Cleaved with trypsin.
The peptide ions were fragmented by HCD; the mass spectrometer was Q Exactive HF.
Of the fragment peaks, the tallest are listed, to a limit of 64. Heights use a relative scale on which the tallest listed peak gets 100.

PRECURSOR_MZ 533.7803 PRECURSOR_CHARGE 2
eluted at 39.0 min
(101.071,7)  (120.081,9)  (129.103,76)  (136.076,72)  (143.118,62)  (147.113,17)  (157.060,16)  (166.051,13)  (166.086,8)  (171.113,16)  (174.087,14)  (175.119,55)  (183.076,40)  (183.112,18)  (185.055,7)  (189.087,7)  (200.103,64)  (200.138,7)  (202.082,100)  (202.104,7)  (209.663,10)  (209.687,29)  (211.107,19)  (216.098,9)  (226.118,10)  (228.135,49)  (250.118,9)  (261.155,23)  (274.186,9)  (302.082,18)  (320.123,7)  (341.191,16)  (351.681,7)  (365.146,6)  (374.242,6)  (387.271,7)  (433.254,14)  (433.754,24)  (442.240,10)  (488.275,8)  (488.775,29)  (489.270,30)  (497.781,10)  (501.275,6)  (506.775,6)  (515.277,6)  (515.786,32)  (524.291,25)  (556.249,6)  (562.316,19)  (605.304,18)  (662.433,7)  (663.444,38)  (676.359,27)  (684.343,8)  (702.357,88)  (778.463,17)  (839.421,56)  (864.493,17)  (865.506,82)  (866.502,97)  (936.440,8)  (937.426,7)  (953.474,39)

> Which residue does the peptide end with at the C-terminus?
Lysine, i.e. K.

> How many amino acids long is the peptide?
Residues: 9.

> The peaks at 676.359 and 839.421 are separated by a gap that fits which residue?
That is a gap of 163.062, so it matches tyrosine (Y) (residue mass 163.063).

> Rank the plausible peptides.
INYNTSINK
P(correct): 99%

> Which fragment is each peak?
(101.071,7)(?)  (120.081,9)(?)  (129.103,76)(y1-H2O)  (136.076,72)(imm(Y))  (143.118,62)(?)  (147.113,17)(y1)  (157.060,16)(?)  (166.051,13)(?)  (166.086,8)(?)  (171.113,16)(?)  (174.087,14)(?)  (175.119,55)(?)  (183.076,40)(?)  (183.112,18)(?)  (185.055,7)(?)  (189.087,7)(?)  (200.103,64)(?)  (200.138,7)(a2)  (202.082,100)(?)  (202.104,7)(?)  (209.663,10)(?)  (209.687,29)(?)  (211.107,19)(b2-NH3)  (216.098,9)(?)  (226.118,10)(?)  (228.135,49)(b2)  (250.118,9)(?)  (261.155,23)(y2)  (274.186,9)(?)  (302.082,18)(?)  (320.123,7)(?)  (341.191,16)(?)  (351.681,7)(?)  (365.146,6)(?)  (374.242,6)(y3)  (387.271,7)(?)  (433.254,14)(?)  (433.754,24)(?)  (442.240,10)(?)  (488.275,8)(?)  (488.775,29)(?)  (489.270,30)(?)  (497.781,10)(?)  (501.275,6)(?)  (506.775,6)(?)  (515.277,6)(?)  (515.786,32)(?)  (524.291,25)(?)  (556.249,6)(?)  (562.316,19)(y5)  (605.304,18)(?)  (662.433,7)(?)  (663.444,38)(?)  (676.359,27)(y6)  (684.343,8)(?)  (702.357,88)(?)  (778.463,17)(?)  (839.421,56)(y7)  (864.493,17)(?)  (865.506,82)(?)  (866.502,97)(?)  (936.440,8)(y8-NH3)  (937.426,7)(?)  (953.474,39)(y8)